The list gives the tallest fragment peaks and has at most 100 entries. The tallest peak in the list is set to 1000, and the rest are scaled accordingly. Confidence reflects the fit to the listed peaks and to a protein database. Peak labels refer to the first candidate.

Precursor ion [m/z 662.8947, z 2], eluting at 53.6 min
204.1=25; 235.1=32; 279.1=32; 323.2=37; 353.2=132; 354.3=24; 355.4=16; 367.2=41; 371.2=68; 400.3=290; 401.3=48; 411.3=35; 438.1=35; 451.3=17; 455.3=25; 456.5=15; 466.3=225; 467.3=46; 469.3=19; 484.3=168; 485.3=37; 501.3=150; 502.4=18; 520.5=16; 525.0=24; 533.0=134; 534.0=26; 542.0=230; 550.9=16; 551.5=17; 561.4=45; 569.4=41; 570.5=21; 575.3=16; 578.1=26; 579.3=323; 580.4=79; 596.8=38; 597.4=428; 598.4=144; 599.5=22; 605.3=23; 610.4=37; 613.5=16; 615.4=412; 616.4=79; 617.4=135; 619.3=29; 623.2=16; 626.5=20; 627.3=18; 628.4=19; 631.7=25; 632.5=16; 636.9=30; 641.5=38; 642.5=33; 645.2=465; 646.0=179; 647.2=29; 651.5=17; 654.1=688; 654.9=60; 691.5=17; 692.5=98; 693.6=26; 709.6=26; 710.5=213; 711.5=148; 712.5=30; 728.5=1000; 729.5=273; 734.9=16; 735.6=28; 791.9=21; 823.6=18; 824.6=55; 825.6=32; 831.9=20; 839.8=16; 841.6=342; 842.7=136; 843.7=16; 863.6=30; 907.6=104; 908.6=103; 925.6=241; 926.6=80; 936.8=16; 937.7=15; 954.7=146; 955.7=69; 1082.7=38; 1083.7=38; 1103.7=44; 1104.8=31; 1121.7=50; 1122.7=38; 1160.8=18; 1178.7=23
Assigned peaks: 204.1: y2, 353.2: b3-H2O, 371.2: b3, 400.3: y4, 401.3: y4 13C, 466.3: b4-H2O, 484.3: b4, 485.3: b4 13C, 501.3: y5, 502.4: y5 13C, 533.0: y10-H2O++, 542.0: y10++, 569.4: a5, 579.3: b5-H2O, 597.4: b5, 598.4: b5 13C, 615.4: y6, 616.4: y6 13C, 654.1: precursor-H2O++, 692.5: b6-H2O, 710.5: b6, 728.5: y7, 729.5: y7 13C, 841.6: y8, 842.7: y8 13C, 907.6: b8-H2O, 925.6: b8, 926.6: b8 13C, 954.7: y9, 955.7: y9 13C, 1082.7: y10, 1103.7: b10-H2O, 1121.7: b10, 1122.7: b10 13C
Peptide candidates:
1. EIQLIINTPVGK (prob. 99%)
Modifications: none; Chemical formula: C60H105N15O18; Error: -1.0 ppm; Share of listed intensity explained: 71%; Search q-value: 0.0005; Precursor neutral mass: 1323.775 Da

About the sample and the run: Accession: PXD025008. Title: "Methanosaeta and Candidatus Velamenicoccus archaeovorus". Sample conditions: run type: fraction series; organism: Methanosaeta and Candidatus Velamenicoccus archaeovorus (enrichment culture); material: cells; medium: methanogenic medium with limonene as carbon source; fraction: gel slice 02. The digest was prepared with trypsin. Mass spectrometer LTQ Orbitrap Velos, fragmentation CID. Fragment masses are of low resolution, good to about 0.5 m/z.